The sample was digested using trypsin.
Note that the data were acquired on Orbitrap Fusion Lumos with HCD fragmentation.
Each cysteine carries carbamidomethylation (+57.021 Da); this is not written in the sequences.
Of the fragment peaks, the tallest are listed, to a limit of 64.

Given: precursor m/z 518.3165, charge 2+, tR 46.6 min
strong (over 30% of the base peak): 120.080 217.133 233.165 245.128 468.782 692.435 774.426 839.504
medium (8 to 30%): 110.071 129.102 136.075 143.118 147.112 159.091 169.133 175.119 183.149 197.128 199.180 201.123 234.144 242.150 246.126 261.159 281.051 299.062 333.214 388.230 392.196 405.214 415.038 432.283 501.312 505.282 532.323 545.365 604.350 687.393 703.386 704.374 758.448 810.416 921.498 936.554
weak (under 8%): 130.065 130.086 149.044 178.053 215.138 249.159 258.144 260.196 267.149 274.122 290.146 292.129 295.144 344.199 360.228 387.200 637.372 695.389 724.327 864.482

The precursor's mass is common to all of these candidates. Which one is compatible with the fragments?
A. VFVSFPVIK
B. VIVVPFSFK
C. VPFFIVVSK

(C)

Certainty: 99%
Peak identities:
120.080 → immonium F
129.102 → y_1-H2O
130.086 → y_1-NH3
147.112 → y_1
169.133 → a_2
197.128 → b_2
234.144 → y_2
333.214 → y_3
344.199 → b_3
360.228 → internal FIV
392.196 → internal PFF
432.283 → y_4
468.782 → y_8++
505.282 → internal PFFI
545.365 → y_5
604.350 → b_5
692.435 → y_6
839.504 → y_7
936.554 → y_8